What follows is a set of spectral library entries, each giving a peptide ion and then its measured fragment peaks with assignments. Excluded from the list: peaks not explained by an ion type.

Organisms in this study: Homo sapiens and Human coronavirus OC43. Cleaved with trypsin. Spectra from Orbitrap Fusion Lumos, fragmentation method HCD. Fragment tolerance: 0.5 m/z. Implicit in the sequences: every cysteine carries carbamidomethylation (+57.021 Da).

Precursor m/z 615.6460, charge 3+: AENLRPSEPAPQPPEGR
173.11 67 a_2
175.11 92 y_1
201.19 106 b_2
232.22 81 y_2
278.31 239 y_5++
390.85 351 y_7++
449.31 84 b_8++
458.20 120 y_4
497.94 77 b_9++
533.26 65 b_10++
555.36 999 y_5
556.45 107 y_5 isotope
566.44 56 b_5-H2O
567.26 81 b_5-NH3
683.50 65 y_6
780.39 458 y_7
781.39 98 y_7 isotope
827.08 68 b_16-H2O++
897.55 266 b_8
898.58 136 b_8 isotope
1065.62 595 b_10
1066.73 228 b_10 isotope
Certainty: almost certain, 99%

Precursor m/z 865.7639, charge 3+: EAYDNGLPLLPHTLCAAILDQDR
173.19 110 a_2
175.08 95 y_1
201.10 178 b_2
418.25 182 y_3
632.23 331 b_6-H2O
633.24 151 b_6-H2O isotope
646.59 77 y_5
697.92 85 y_12-H2O++
746.47 432 y_13-H2O++ or b_7-NH3
755.34 605 y_13++
759.40 94 y_6
812.05 130 y_14++
830.53 83 y_7
908.16 258 y_16-H2O++
917.24 999 y_16++
1061.59 164 y_9
1116.77 96 y_20++
1174.47 118 y_10
1275.60 178 y_11
1276.51 138 y_11 isotope
1412.61 84 y_12
1509.82 735 y_13
1510.83 345 y_13 isotope
Certainty: almost certain, 99%